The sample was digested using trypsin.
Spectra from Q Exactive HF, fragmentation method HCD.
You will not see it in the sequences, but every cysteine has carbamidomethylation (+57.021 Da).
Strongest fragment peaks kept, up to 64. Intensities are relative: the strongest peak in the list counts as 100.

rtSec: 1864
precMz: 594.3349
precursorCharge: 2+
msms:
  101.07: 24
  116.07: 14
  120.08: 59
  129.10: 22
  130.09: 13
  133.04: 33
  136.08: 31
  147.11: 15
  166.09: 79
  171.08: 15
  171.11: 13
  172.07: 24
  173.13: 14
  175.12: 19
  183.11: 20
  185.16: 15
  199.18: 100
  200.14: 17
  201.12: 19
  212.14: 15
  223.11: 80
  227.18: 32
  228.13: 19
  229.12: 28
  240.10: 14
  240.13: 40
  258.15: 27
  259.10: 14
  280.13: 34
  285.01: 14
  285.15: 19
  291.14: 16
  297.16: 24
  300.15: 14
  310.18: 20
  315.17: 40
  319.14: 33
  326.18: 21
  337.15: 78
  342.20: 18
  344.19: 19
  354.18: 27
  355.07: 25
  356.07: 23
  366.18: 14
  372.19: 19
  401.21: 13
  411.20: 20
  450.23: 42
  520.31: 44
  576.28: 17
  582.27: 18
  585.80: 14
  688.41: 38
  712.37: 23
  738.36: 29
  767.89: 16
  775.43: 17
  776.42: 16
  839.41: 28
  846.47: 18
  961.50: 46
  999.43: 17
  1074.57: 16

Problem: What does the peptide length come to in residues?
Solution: Peptide length = 11 residues.

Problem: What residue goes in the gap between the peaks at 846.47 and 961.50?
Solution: The peaks are 115.03 apart, matching aspartate (D) with residue mass 115.03.

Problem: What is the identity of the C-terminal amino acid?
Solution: K, lysine.

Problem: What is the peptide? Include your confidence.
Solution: ILDASPAPIYK [99%]

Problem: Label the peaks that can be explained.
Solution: y1+ = 147.11, y2+ = 310.18, y4+ = 520.31, y6+ = 688.41, y7+ = 775.43, y8+ = 846.47, y9+ = 961.50, b2+ = 227.18, b3+ = 342.20, y1-H2O+ = 129.10, y1-NH3+ = 130.09, a2+ = 199.18, internal LDA = 300.15, imm(Y) = 136.08

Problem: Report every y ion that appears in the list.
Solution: y1, y2, y4, y6, y7, y8 and y9.

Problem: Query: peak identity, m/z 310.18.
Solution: It is y2+ at m/z 310.18: the last 2 residues (YK), charge 1+.